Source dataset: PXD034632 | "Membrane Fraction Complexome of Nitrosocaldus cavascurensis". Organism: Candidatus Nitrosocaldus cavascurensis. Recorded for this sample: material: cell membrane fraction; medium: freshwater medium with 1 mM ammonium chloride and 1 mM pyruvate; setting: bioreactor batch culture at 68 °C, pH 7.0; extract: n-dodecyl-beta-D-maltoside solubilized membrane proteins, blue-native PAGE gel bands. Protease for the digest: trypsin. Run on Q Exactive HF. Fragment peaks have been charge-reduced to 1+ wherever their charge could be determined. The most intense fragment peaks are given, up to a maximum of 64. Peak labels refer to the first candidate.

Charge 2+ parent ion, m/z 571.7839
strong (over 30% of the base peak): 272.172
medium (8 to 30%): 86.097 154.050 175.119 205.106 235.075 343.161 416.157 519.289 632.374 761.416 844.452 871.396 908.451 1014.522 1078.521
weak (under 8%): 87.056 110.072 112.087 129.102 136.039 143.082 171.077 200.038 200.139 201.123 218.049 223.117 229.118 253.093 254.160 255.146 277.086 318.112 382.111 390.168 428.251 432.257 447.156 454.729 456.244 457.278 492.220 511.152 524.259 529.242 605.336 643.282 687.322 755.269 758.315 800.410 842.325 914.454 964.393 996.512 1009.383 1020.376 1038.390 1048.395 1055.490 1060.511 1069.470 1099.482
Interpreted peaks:
mz,ion
86.097,imm L/I
87.056,imm N
110.072,imm H
112.087,imm R-NH3
175.119,y1
201.123,a2
229.118,b2
254.160,y2-H2O
255.146,y2-NH3
272.172,y2
343.161,b3
416.157,internal YHD
428.251,a4
456.244,b4
524.259,y4
529.242,internal LYHD
687.322,y5
800.410,y6
871.396,b7
914.454,y7
Top candidate: LDNLYHDPR (0.99)
Modified residues: none
Elemental formula: C50H75N15O16
Matched intensity: 43%
Bond coverage: 6 of 8
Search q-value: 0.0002
Measured neutral mass: 1141.553 Da
Stretches of unproven order: L1-D2, H6-D7